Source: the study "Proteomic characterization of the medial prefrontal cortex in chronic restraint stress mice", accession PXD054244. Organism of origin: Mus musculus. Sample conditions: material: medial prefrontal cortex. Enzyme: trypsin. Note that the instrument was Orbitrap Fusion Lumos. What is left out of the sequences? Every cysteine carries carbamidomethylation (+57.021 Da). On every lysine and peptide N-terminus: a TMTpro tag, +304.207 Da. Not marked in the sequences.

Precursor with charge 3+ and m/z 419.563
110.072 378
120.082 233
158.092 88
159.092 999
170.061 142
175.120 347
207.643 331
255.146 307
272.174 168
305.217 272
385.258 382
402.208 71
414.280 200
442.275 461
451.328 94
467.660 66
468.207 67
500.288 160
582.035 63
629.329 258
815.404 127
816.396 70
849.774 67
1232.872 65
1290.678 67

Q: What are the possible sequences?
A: HWEDIPR [0.99]

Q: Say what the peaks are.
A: 110.072 is H immonium, 158.092 is y1-NH3+, 159.092 is W immonium, 175.120 is y1+, 255.146 is y2-NH3+, 272.174 is y2+, 305.217 is whole tag, 385.258 is y3+, 414.280 is a1+, 442.275 is b1+, 500.288 is y4+, 629.329 is y5+, 815.404 is y6+

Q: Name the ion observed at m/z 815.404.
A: Peak m/z 815.404 -> y6+: the last 6 residues (WEDIPR), charge 1+.